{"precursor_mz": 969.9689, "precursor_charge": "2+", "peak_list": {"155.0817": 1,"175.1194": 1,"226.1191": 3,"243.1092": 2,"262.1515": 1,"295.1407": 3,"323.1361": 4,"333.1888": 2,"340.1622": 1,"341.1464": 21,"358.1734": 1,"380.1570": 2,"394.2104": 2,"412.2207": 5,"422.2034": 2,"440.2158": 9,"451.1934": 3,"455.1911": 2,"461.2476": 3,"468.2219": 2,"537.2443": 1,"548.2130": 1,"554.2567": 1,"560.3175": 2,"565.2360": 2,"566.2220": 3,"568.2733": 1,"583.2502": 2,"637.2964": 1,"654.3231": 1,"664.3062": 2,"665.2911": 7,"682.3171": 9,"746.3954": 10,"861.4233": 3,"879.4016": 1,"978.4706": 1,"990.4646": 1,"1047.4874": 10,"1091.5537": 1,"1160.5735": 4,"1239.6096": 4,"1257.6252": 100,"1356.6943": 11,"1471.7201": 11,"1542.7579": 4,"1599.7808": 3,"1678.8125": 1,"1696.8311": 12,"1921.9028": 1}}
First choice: GANPGADVPIGEDWVQASR - 99%
Calculated monoisotopic mass: 1937.9232 Da | Precursor error: +0.0 ppm | Matched intensity: 91% | Backbone bonds with an ion: 16 of 18 | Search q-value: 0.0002 | Organism: Streptomyces rimosus | Neutral mass: 1937.923 Da | Residues whose order the peaks leave open: G1-N3
Fragment annotation:
m/z 155.08: internal-PG
m/z 175.12: y(1)+
m/z 226.12: internal-PGA
m/z 243.11: b(3)+
m/z 262.15: y(2)+
m/z 323.14: b(4)-NH3+
m/z 333.19: y(3)+
m/z 340.16: b(4)+
m/z 341.15: internal-PGAD
m/z 380.16: b(5)-NH3+
m/z 440.22: internal-PGADV
m/z 451.19: b(6)-NH3+
m/z 461.25: y(4)+
m/z 468.22: b(6)+
m/z 560.32: y(5)+
m/z 565.24: b(7)-H2O+
m/z 566.22: b(7)-NH3+
m/z 583.25: b(7)+
m/z 654.32: a(8)+
m/z 664.31: b(8)-H2O+
m/z 665.29: b(8)-NH3+
m/z 682.32: b(8)+
m/z 746.40: y(6)+
m/z 861.42: y(7)+
m/z 990.46: y(8)+
m/z 1047.49: y(9)+
m/z 1160.57: y(10)+
m/z 1239.61: y(11)-H2O+
m/z 1257.63: y(11)+
m/z 1356.69: y(12)+
m/z 1471.72: y(13)+
m/z 1542.76: y(14)+
m/z 1599.78: y(15)+
m/z 1678.81: y(16)-H2O+
m/z 1696.83: y(16)+

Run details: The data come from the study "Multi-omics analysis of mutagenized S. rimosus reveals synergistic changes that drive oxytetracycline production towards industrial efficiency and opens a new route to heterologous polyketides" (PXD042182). The sample under study is from Streptomyces rimosus subsp. rimosus. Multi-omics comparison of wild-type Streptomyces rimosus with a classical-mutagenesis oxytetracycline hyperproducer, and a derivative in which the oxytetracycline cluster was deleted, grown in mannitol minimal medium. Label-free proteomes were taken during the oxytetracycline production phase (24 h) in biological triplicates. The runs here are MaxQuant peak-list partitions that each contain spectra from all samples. Conditions of this sample: material: cells. Cleaved with trypsin. The peptides were measured on Q Exactive HF. Fragment m/z values are singly charged equivalents where a charge could be assigned, and as recorded otherwise.